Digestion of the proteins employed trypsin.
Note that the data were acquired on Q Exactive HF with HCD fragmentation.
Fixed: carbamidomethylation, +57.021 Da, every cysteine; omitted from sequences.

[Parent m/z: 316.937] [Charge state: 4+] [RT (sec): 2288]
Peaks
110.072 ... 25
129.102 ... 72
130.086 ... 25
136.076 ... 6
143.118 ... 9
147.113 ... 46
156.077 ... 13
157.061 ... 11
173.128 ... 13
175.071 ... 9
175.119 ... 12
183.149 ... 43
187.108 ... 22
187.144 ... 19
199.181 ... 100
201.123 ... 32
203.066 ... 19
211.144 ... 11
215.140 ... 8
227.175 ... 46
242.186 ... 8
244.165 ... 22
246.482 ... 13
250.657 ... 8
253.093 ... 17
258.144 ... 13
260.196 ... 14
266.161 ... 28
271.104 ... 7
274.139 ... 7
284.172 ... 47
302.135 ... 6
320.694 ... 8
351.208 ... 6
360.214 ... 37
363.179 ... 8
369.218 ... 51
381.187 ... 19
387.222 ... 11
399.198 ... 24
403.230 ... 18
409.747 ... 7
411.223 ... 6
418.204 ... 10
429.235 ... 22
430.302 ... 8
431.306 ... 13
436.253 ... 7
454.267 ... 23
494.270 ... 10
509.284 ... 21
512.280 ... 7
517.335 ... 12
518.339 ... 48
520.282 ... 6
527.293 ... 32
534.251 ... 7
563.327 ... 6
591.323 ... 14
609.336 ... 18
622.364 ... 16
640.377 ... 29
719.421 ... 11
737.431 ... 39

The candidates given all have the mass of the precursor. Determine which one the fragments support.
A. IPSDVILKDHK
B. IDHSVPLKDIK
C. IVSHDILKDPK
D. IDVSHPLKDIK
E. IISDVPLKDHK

E
Matched b and y fragment ions: 8 for A, 2 for B, 2 for C, 3 for D and 11 for E.

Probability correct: 0.99
Fragment matches: y1 = 147.113, y2 = 284.172, y3 = 399.198, y4 = 527.293, y5 = 640.377, y5++ = 320.694, y6 = 737.431, y6++ = 369.218, y6+++ = 246.482, b2 = 227.175, b4 = 429.235, y1-H2O = 129.102, y1-NH3 = 130.086, y2-H2O = 266.161, y3-H2O = 381.187, y4-H2O = 509.284, y5-H2O = 622.364, y6-H2O = 719.421, y6-H2O++ = 360.214, y7-H2O++ = 409.747, b4-H2O = 411.223, a2 = 199.181, int IS-CO = 173.128, int SD-CO = 175.071, int PL-CO = 183.149, int IS = 201.123, int SD = 203.066, int PL = 211.144, int LK = 242.186, int DH = 253.093, int SDV = 302.135, int PLKD = 454.267, int LKDH = 494.270, int PLKDH = 591.323, imm H = 110.072